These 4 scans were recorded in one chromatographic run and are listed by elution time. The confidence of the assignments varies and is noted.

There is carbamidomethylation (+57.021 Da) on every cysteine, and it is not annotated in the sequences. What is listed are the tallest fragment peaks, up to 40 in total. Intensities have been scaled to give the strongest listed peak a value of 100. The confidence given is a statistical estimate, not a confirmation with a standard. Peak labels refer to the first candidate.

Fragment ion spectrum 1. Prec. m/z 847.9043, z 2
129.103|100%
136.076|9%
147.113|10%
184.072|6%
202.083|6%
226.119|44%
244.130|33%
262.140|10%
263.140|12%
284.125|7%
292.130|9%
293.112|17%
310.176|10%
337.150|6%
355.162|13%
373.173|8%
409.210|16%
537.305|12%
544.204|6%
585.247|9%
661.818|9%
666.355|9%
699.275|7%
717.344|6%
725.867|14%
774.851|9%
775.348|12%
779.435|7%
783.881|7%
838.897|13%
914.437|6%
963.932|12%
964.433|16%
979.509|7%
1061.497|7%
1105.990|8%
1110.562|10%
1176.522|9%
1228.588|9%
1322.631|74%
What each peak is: y10 = 1110.562; y12 = 1322.631; b2 = 244.130; b3 = 373.173; b5 = 585.247; b14^2 = 774.851; b2-H2O = 226.119; b3-H2O = 355.162; precursor-H2O^2 = 838.897; b14^2 iso1 = 775.348
Sequences that fit:
1. DKEPDVLFVGDSM(+15.99)VQ [25%]

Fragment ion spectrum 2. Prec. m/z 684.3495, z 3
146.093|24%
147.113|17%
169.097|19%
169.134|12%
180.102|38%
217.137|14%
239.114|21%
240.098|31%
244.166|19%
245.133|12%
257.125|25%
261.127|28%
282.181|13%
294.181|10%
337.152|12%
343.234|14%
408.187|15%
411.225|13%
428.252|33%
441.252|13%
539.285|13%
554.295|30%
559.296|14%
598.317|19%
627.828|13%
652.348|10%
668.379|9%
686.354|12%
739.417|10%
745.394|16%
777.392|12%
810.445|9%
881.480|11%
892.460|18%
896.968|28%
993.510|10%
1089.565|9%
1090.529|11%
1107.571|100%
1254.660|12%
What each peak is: -
Sequences that fit: no peptide assigned

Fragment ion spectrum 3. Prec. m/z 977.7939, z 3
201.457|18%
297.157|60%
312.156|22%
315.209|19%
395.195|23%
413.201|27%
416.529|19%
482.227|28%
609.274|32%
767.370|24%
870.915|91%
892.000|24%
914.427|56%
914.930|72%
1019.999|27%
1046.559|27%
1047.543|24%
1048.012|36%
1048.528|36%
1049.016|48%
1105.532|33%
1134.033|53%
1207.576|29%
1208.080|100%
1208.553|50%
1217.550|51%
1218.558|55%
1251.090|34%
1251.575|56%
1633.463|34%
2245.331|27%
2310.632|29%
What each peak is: y15 = 1217.550; y15^2 = 609.274; y21^2 = 870.915; y22^2 = 914.427; y25^2 = 1048.012; y26^2 = 1105.532; y27^2 = 1134.033; y28^2 = 1207.576; y29^2 = 1251.090; b24^2 = 1049.016; b3-H2O = 312.156; b4-H2O = 413.201; y22^2 iso1 = 914.930; y15 iso1 = 1218.558
Sequences that fit:
1. ESLTSFGN(+0.98)GPLSPGGPSKPGGGGGGPGSSSTSR [90%]
PTMs: deamidation on N8
Chemical formula: C121H191N37O48
Precursor error: -1.5 ppm
Backbone bonds with an ion: 9 of 32
From protein: Inositol 1,4,5-trisphosphate-gated calcium channel ITPR1 (Itpr1, P11881)
Residues: 1754-1786

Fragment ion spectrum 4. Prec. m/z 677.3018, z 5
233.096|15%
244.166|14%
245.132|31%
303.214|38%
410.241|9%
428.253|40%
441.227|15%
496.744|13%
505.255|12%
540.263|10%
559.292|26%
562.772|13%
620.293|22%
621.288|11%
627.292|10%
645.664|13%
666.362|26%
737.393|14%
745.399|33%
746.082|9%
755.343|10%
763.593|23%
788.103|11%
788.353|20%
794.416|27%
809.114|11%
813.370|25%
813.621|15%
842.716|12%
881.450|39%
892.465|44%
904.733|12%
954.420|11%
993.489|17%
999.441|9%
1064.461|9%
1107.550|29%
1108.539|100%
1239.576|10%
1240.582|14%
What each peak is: y2 = 303.214; y5 = 666.362; y6 = 737.393; y7 = 794.416; y8 = 881.450; y8^2 = 441.227; y9^2 = 505.255; y10^2 = 562.772; y11^2 = 627.292; y17^2 = 954.420; y20^3 = 755.343; y22^3 = 842.716; y23^3 = 904.733; b2 = 233.096; b5 = 540.263; y9-NH3^2 = 496.744
Sequences that fit:
1. MTVAHMWFDN(+0.98)QIHEADTTEDQSGATFDKR [45%]
2. MTVAHMWFDNQIHEADTTEDQSGATFDKR picked at isotope +1 [25%]
3. MTVAHMWFDNQ(+0.98)IHEADTTEDQSGATFDKR [20%]
From protein: Sodium/potassium-transporting ATPase subunit alpha-2 (Atp1a2, Q6PIE5)
Residues: 384-412

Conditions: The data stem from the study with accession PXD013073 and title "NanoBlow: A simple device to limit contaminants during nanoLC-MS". The origin of the sample is Mus musculus. Sample conditions: material: brain tryptic digest; dose: 100 ng peptide injected. Protein digestion was performed with trypsin. The instrument was Q Exactive, and the fragmentation method was HCD.